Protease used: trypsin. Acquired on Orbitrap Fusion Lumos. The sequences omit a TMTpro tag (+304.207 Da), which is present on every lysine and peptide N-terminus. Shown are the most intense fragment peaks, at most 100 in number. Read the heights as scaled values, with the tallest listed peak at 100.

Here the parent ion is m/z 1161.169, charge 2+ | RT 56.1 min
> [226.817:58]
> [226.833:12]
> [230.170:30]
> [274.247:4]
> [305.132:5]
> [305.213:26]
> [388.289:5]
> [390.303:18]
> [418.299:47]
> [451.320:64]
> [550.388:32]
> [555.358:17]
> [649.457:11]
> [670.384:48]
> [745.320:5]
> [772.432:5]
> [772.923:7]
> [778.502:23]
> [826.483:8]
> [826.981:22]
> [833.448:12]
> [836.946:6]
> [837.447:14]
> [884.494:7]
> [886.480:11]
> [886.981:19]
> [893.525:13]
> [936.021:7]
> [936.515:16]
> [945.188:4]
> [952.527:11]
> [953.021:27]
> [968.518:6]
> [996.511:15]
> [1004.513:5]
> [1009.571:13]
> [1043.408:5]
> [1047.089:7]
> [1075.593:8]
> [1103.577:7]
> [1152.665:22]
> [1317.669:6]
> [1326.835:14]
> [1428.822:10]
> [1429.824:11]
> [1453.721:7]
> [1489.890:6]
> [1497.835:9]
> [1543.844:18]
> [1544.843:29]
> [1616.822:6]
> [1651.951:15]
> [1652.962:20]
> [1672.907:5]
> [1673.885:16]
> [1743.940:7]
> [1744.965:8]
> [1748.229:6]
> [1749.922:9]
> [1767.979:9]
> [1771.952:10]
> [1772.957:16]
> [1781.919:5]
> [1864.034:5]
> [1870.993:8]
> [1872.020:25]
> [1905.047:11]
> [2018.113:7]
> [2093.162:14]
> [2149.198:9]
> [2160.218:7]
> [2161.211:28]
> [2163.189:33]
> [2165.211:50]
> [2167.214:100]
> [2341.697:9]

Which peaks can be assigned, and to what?
451.320 (y1 +K); 550.388 (y2 +V); 649.457 (y3 +V); 778.502 (y4 +E); 893.525 (y5 +D); 1651.951 (y8 +YYK); 826.483 (y8²⁺); 952.527 (y10²⁺ +HD); 418.299 (b1 +L); 555.358 (b2 +H); 670.384 (b3 +D); 833.448 (b4 +Y); 996.511 (b5 +Y); 1428.822 (b6 +K); 1543.844 (b7 +D); 772.432 (b7²⁺); 836.946 (b8²⁺ +E); 1771.952 (b9 +V); 886.480 (b9²⁺); 936.021 (b10²⁺ +V); 390.303 (a1); 968.518 (a5); 1152.665 (prec-NH3²⁺); 305.213 (whole tag); 886.981 (b9²⁺ M+1); 1429.824 (b6 M+1); 1544.843 (b7 M+1); 1652.962 (y8 M+1); 1772.957 (b9 M+1)

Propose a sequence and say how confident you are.
LHDYYKDEVVK
Reliability: near certain

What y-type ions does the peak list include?
y1, y2, y3, y4, y5, y8 and y10.